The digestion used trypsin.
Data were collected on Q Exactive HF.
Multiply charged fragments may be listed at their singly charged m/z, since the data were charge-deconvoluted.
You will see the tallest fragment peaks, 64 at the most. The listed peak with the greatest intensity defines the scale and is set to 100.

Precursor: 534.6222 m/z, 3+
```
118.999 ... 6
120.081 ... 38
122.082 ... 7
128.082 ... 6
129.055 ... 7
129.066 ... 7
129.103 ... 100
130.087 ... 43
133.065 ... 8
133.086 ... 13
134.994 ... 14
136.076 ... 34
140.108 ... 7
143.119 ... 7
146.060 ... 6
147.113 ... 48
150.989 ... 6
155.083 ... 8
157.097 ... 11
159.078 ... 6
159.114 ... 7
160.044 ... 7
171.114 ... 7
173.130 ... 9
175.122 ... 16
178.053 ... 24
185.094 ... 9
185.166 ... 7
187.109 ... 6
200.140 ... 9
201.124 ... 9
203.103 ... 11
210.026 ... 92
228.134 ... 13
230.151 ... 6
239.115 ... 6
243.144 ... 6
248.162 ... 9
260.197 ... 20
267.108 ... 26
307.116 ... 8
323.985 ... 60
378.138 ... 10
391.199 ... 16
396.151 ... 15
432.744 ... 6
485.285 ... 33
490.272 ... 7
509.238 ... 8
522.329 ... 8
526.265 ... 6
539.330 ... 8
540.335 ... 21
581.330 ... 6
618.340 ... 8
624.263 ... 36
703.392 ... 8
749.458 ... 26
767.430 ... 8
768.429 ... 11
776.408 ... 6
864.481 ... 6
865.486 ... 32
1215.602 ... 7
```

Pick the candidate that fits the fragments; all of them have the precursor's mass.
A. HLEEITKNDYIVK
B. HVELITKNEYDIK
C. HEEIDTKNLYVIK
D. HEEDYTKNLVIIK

C - HEEIDTKNLYVIK.

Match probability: 99%
Peaks accounted for:
y1-H2O 129.103
y1 147.113
y1-NH3 130.087
b5 624.263
Y immonium 136.076
b2 267.108
y6 749.458
y2 260.197
int. NLY 391.199
b3 396.151
b3-H2O 378.138
y4 522.329
b4 509.238
a2 239.115